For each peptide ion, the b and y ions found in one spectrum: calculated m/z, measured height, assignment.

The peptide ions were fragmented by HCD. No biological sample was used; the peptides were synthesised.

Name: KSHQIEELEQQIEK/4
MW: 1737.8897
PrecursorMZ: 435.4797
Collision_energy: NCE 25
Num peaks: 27
147.113 16 y1+
195.123 1 y3++
259.153 3 y4++
276.155 19 y2+
297.672 3 b5++
323.182 4 y5++
353.193 8 b3+
362.193 16 b6++
365.521 1 b9+++
389.239 29 y3+
408.207 1 b10+++
426.714 100 b7++
450.893 1 b11+++
481.252 4 b4+
483.256 78 b8++
517.298 24 y4+
547.777 46 b9++
594.336 6 b5+
611.807 12 b10++
645.357 19 y5+
675.836 7 b11++
723.378 6 b6+
732.378 1 b12++
774.399 3 y6+
852.421 23 b7+
965.505 6 b8+
1094.548 2 b9+

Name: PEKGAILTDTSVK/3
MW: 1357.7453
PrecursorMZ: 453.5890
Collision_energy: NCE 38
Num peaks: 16
147.113 45 y1+
227.103 27 b2+
246.181 32 y2+
298.674 5 b6++
333.213 35 y3+
355.198 26 b3+
412.219 12 b4+
434.261 68 y4+
463.253 4 b9++
483.256 36 b5+
549.288 53 y5+
596.340 52 b6+
650.336 100 y6+
709.424 4 b7+
763.420 33 y7+
1004.562 3 y10+

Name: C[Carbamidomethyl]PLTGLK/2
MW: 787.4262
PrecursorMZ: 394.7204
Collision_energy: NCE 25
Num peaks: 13
147.113 35 y1+
258.091 8 b2+
260.197 5 y2+
266.179 1 y5++
314.705 61 y6++
317.218 32 y3+
371.175 19 b3+
418.266 58 y4+
472.222 5 b4+
529.244 10 b5+
531.350 78 y5+
628.403 100 y6+
642.328 10 b6+

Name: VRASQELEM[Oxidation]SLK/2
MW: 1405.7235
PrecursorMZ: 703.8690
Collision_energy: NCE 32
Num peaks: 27
147.113 78 y1+
256.177 14 b2+
260.197 39 y2+
327.214 4 b3+
336.177 6 b6++
347.229 40 y3+
392.719 9 b7++
414.246 7 b4+
457.241 22 b8++
494.264 21 y4+
530.758 21 b9++
542.305 18 b5+
574.274 10 b10++
623.307 10 y5+
630.816 1 b11++
654.335 10 y11++
671.347 78 b6+
736.391 9 y6+
784.431 54 b7+
865.434 4 y7+
913.474 100 b8+
993.492 2 y8+
1060.509 16 b9+
1080.524 5 y9+
1147.541 31 b10+
1151.561 10 y10+
1260.625 25 b11+

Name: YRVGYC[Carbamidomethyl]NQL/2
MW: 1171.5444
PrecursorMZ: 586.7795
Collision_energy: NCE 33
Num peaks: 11
132.102 41 y1+
320.166 43 b5++
320.172 43 b2+
400.181 10 b6++
457.203 16 b7++
476.262 24 b4+
521.232 22 b8++
639.325 100 b5+
799.356 64 b6+
913.398 62 b7+
1041.457 16 b8+